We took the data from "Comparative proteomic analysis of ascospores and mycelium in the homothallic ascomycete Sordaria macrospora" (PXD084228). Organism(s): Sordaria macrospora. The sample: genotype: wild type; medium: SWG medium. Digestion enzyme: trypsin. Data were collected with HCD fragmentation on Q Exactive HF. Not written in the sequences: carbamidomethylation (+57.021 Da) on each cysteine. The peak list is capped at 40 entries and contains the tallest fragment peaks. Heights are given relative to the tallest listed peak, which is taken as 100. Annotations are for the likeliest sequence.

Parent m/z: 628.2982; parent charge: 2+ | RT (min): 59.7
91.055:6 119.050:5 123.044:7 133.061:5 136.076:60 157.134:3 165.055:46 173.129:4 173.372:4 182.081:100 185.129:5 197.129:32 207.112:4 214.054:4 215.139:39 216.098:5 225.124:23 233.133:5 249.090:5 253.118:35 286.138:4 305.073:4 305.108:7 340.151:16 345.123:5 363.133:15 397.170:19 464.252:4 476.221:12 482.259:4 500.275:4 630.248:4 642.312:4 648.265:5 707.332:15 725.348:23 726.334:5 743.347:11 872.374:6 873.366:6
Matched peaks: 182.08 y1, 253.12 y2, 642.31 b6, 743.35 b7, 225.12 b2-H2O, 340.15 b3-H2O, 397.17 b4-H2O, 725.35 b7-H2O, 726.33 b7-NH3, 872.37 b8-H2O, 873.37 b8-NH3, 215.14 a2, 157.13 internal-IA-CO, 185.13 internal-IA, 216.10 internal-NT, 249.09 internal-TM[Oxidation], 286.14 internal-LDG, 345.12 internal-NTM[Oxidation]-H2O, 363.13 internal-NTM[Oxidation], 136.08 imm(Y)
Candidate peptides:
1) ELDGLNTM[Oxidation]IAY	fairly high
Modified residues: oxidation on M8; Precursor error: +1.3 ppm; Explained intensity: 69%; Bonds covered: 4 of 10; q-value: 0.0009; Neutral mass: 1254.582 Da; Order not fixed by the main ion series: E1-N6, M8-I9